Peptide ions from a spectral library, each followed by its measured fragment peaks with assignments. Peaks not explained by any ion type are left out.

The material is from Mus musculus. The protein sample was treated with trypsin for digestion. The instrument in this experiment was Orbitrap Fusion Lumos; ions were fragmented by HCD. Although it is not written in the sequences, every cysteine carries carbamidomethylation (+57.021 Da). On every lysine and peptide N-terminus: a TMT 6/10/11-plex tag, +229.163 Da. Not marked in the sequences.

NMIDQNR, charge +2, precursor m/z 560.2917
(158.092 102) = y1-NH3
(175.119 380) = y1
(230.170 1000) = intact tag
(244.092 61) = internal DQ
(272.135 133) = y2-NH3
(316.218 85) = a1
(344.213 363) = b1
(399.209 78) = y3-H2O
(400.193 148) = y3-NH3
(417.220 936) = y3
(447.258 167) = a2
(475.253 606) = b2
(515.220 77) = y4-NH3
(532.246 85) = y4
(551.778 188) = prec-NH3++
(588.337 359) = b3
(645.331 124) = y5
(686.335 50) = b4-NH3
(703.363 937) = b4
(776.371 140) = y6
(831.423 158) = b5
(945.465 65) = b6
How sure: 99%

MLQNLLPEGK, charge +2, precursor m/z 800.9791
(230.170 872) = intact tag
(242.149 91) = internal LQ
(333.216 201) = a1
(356.192 63) = internal LQN
(361.211 421) = b1
(376.276 154) = y1
(433.296 300) = y2
(446.300 117) = a2
(474.295 246) = b2
(562.339 46) = y3
(574.358 106) = a3
(602.352 279) = b3
(659.392 1000) = y4
(688.399 115) = a4
(716.395 563) = b4
(772.474 167) = y5
(829.479 453) = b5
(885.558 91) = y6
(925.542 51) = b6-NH3
(942.564 251) = b6
(999.607 38) = y7
How sure: 99%

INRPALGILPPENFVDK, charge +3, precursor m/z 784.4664
(120.081 80) = immonium F
(199.107 107) = internal PE-CO
(227.102 90) = internal PE
(230.170 1000) = intact tag
(315.259 131) = a1
(324.155 81) = internal PPE
(341.145 158) = internal PEN
(343.254 232) = b1
(376.276 631) = y1
(438.197 80) = internal PPEN
(457.297 87) = b2
(476.300 345) = b7++
(491.302 292) = y2
(532.842 353) = b8++
(539.292 59) = y7++
(572.360 375) = y3-H2O
(587.819 234) = y8++
(589.384 133) = b9++
(590.371 236) = y3
(596.372 74) = b3-NH3
(613.398 69) = b3
(637.910 125) = b10++
(737.438 131) = y4
(764.460 68) = b5-NH3
(807.979 64) = b13++
(851.483 146) = y5
(934.564 167) = b7-NH3
(951.593 201) = b7
(980.523 120) = y6
(1036.681 510) = a8
(1047.651 110) = b8-NH3
(1064.674 210) = b8
(1077.574 277) = y7
(1149.765 795) = a9
(1156.619 60) = y8-H2O
(1174.633 206) = y8
(1177.759 242) = b9
How sure: 99%

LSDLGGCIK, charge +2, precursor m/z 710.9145
(230.170 1000) = intact tag
(275.081 32) = internal GGC
(315.259 208) = a1
(343.254 247) = b1
(376.275 440) = y1
(388.164 25) = internal LGGC
(402.291 43) = a2
(430.286 120) = b2
(489.359 139) = y2
(527.303 26) = b3-H2O
(545.313 882) = b3
(630.401 39) = a4
(649.390 95) = y3
(658.397 168) = b4
(701.910 69) = prec-H2O++
(706.411 133) = y4
(715.418 126) = b5
(763.432 314) = y5
(772.439 116) = b6
(876.517 487) = y6
(904.475 194) = a7
(932.470 259) = b7
(991.544 98) = y7
(1017.558 76) = a8
(1045.555 101) = b8
(1060.565 23) = y8-H2O
(1078.576 327) = y8
How sure: 99%